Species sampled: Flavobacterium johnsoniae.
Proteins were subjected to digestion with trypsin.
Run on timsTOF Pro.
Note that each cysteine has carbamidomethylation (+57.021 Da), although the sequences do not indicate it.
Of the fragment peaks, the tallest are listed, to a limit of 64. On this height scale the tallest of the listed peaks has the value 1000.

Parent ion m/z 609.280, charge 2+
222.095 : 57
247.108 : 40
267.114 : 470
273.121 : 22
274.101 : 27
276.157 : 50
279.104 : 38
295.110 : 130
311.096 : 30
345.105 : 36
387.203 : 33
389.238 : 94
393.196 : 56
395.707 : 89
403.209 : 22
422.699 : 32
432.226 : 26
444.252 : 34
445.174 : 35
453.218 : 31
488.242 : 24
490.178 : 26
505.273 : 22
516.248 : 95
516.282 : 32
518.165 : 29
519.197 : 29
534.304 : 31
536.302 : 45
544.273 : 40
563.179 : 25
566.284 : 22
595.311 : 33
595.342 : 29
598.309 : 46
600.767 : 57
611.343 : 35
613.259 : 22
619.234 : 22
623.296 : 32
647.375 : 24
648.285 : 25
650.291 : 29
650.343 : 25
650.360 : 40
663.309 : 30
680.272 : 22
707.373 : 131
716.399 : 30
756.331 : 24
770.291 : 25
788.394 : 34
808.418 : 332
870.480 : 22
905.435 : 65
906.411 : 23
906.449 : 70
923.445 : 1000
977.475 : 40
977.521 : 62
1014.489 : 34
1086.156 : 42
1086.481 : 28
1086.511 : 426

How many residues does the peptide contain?
The peptide is 10 residues long.

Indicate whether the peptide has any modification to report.
No reportable modification.

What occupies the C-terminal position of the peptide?
Lysine, symbol K.

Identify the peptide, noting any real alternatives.
MYDTGNFLEK, 0.99

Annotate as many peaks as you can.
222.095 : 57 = unassigned
247.108 : 40 = unassigned
267.114 : 470 = a2
273.121 : 22 = internal TGN
274.101 : 27 = internal DTG
276.157 : 50 = y2
279.104 : 38 = unassigned
295.110 : 130 = b2
311.096 : 30 = unassigned
345.105 : 36 = unassigned
387.203 : 33 = unassigned
389.238 : 94 = y3
393.196 : 56 = unassigned
395.707 : 89 = y7-18^2+
403.209 : 22 = unassigned
422.699 : 32 = unassigned
432.226 : 26 = internal GNFL
444.252 : 34 = unassigned
445.174 : 35 = unassigned
453.218 : 31 = y8-18^2+
488.242 : 24 = unassigned
490.178 : 26 = unassigned
505.273 : 22 = unassigned
516.248 : 95 = unassigned
516.282 : 32 = unassigned
518.165 : 29 = unassigned
519.197 : 29 = unassigned
534.304 : 31 = unassigned
536.302 : 45 = y4
544.273 : 40 = unassigned
563.179 : 25 = unassigned
566.284 : 22 = unassigned
595.311 : 33 = unassigned
595.342 : 29 = unassigned
598.309 : 46 = unassigned
600.767 : 57 = precursor-17^2+
611.343 : 35 = unassigned
613.259 : 22 = unassigned
619.234 : 22 = unassigned
623.296 : 32 = unassigned
647.375 : 24 = unassigned
648.285 : 25 = unassigned
650.291 : 29 = unassigned
650.343 : 25 = y5
650.360 : 40 = unassigned
663.309 : 30 = unassigned
680.272 : 22 = unassigned
707.373 : 131 = y6
716.399 : 30 = unassigned
756.331 : 24 = unassigned
770.291 : 25 = unassigned
788.394 : 34 = unassigned
808.418 : 332 = y7
870.480 : 22 = unassigned
905.435 : 65 = y8-18
906.411 : 23 = y8-17
906.449 : 70 = unassigned
923.445 : 1000 = y8
977.475 : 40 = unassigned
977.521 : 62 = unassigned
1014.489 : 34 = unassigned
1086.156 : 42 = unassigned
1086.481 : 28 = unassigned
1086.511 : 426 = y9